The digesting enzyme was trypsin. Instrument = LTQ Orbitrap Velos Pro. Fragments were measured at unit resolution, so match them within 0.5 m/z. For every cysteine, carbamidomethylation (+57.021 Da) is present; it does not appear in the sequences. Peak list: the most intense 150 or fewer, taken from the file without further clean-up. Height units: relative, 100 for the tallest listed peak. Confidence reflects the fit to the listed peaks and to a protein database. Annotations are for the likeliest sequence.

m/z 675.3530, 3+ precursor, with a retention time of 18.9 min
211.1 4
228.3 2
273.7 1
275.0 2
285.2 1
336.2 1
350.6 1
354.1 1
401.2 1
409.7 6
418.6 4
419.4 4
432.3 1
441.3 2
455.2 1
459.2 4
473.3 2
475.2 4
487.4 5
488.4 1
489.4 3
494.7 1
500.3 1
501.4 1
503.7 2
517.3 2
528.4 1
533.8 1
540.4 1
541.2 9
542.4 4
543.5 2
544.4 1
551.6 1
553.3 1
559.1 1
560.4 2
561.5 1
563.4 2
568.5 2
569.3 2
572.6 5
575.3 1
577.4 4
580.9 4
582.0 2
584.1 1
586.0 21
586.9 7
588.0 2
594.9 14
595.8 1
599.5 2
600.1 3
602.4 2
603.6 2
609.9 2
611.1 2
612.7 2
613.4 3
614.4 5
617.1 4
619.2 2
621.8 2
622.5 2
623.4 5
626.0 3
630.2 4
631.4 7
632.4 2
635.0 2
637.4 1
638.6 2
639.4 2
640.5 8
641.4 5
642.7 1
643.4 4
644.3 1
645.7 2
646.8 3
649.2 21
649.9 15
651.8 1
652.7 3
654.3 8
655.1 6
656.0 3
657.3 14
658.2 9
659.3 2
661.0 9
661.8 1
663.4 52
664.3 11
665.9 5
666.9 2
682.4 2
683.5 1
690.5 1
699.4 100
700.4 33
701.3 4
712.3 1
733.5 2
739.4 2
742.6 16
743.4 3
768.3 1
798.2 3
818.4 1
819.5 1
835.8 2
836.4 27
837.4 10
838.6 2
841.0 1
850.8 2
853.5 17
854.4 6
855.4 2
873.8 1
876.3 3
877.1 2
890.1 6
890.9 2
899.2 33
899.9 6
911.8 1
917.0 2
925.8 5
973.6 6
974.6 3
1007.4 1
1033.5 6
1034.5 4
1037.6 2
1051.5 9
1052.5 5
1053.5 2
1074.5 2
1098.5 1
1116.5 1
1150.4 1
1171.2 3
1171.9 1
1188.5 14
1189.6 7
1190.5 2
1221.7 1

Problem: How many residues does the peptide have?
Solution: Peptide length = 18 residues.

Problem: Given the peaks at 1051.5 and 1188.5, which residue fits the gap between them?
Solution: The residue mass of histidine (H) is 137.1, which matches the gap of 137.0.

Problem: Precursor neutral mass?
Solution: 2023.037 Da; that is (m/z − 1.00728) times 3.

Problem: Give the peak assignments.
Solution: 489.4 is y(4), 602.4 is y(5) +I, 699.4 is y(6) +P, 836.4 is y(7) +H, 973.6 is y(8) +H, 643.4 is y(11)++ +NPT, 742.6 is y(13)++ +PT, 899.2 is y(16)++ +PSE, 228.3 is b(2) +AR, 541.2 is b(5) +PSE, 853.5 is b(8) +PTN, 1051.5 is b(10) +PT, 1188.5 is b(11) +H, 594.9 is b(11)++, 663.4 is b(12)++ +H, 211.1 is b(2)-NH3, 1033.5 is b(10)-H2O, 586.0 is b(11)-H2O++ or y(10)++, 542.4 is b(5) M+1, 700.4 is y(6) M+1, 837.4 is y(7) M+1, 854.4 is b(8) M+1, 974.6 is y(8) M+1, 1052.5 is b(10) M+1, 1189.6 is b(11) M+1

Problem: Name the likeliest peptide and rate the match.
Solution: ARPSEPTNPTHHPISQVR
Confidence: 99%

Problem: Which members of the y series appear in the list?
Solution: y4, y5, y6, y7, y8, y11, y13 and y16.

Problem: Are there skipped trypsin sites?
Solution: Zero.

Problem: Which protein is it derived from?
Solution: DUF6542 domain-containing protein (DSJ38_15360, A0AB73YGP5), residues 269 to 286; number of other genes with the same peptide: 4.

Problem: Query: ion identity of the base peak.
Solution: The peak at m/z 699.4 is assigned to y(6), which represents the last 6 residues (PISQVR), charge 1+.